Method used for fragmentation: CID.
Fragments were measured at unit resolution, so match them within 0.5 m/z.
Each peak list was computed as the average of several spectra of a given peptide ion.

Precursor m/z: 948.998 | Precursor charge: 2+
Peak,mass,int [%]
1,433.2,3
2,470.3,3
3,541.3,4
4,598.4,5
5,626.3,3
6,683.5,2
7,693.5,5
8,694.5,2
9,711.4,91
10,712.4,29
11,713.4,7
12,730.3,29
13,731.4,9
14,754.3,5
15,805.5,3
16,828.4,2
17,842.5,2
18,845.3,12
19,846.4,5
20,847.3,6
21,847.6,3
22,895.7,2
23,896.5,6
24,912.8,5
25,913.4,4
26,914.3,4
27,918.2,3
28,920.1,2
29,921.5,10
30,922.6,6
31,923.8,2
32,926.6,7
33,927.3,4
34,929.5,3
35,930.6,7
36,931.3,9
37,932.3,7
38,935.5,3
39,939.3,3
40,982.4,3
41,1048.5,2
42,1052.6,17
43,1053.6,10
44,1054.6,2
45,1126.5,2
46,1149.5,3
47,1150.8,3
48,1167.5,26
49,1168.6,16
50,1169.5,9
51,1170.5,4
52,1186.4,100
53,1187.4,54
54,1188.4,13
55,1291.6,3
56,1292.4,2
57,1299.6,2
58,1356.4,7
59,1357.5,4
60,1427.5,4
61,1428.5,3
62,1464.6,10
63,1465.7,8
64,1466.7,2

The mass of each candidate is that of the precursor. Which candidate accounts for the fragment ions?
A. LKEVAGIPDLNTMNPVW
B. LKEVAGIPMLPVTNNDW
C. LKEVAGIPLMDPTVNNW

C, namely LKEVAGIPLMDPTVNNW.

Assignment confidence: firm, 99%
Peak labels:
mz,ion
1186.4,y_10
711.4,b_7
1187.4,y_10 13C
712.4,b_7 13C
730.3,y_6
1167.5,b_11
1052.6,b_10
1168.6,b_11 13C
845.3,y_7
1464.6,b_14
921.5,b_9
1053.6,b_10 13C
731.4,y_6 13C
1465.7,b_14 13C
922.6,b_9 13C
598.4,b_6
846.4,y_7 13C
693.5,b_7-18
1427.5,y_13
541.3,b_5
470.3,b_4
433.2,y_3
1428.5,y_13 13C
1149.5,b_11-18
1299.6,y_11